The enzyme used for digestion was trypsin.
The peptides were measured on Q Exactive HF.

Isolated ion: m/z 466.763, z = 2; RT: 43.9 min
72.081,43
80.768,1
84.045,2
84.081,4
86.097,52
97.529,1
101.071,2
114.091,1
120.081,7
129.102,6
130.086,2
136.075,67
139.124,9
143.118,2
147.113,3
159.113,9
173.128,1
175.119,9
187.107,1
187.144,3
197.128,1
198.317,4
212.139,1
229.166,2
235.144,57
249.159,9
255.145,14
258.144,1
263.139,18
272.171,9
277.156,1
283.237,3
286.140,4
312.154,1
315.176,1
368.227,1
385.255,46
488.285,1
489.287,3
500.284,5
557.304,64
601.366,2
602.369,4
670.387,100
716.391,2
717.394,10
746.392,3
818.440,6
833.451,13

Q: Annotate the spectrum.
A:
175.12 → y1 +R
272.17 → y2 +P
385.26 → y3 +L
500.28 → y4 +D
557.30 → y5 +G
670.39 → y6 +I
833.45 → y7 +Y
263.14 → b2 +VY
255.15 → y2-17
368.23 → y3-17
235.14 → a2
249.16 → internal YI-28
277.16 → internal YI
286.14 → internal IGD
72.08 → immonium V
86.10 → immonium L/I
136.08 → immonium Y

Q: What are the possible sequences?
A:
- VYIGDLPR [high, 99%]